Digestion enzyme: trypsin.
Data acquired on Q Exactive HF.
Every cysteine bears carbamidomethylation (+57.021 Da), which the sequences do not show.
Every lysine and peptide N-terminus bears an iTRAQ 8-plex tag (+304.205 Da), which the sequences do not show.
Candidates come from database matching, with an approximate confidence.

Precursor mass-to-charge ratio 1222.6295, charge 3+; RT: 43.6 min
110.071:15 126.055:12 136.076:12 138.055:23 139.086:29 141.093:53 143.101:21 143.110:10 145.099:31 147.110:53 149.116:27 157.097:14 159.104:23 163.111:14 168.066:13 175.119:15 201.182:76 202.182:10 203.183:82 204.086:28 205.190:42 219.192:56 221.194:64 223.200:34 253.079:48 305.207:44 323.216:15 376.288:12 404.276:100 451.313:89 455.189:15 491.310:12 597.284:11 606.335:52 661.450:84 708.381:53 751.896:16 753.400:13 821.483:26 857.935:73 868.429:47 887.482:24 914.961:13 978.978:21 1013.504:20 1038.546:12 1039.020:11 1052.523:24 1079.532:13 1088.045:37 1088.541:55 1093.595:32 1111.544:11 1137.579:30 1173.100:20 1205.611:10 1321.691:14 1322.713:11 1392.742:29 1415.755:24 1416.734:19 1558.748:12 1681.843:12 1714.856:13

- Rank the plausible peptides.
  VSDFDKDSPN[+0.9840]NQFAVAVEGSQCPLK, high

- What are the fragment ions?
  * 451.31 = y1
* 661.45 = y3
* 821.48 = y4
* 1093.60 = y7
* 1321.69 = y9
* 1392.74 = y10
* 404.28 = b1
* 491.31 = b2
* 606.34 = b3
* 753.40 = b4
* 868.43 = b5
* 1415.76 = b7
* 708.38 = b7^2
* 751.90 = b8^2
* 1714.86 = b10
* 857.94 = b10^2
* 914.96 = b11^2
* 978.98 = b12^2
* 1052.52 = b13^2
* 1088.05 = b14^2
* 1137.58 = b15^2
* 1173.10 = b16^2
* 1205.61 = y8-NH3
* 1079.53 = b14-NH3^2
* 376.29 = a1
* 455.19 = PN[+0.9840]NQ internal
* 1088.54 = b14^2 13C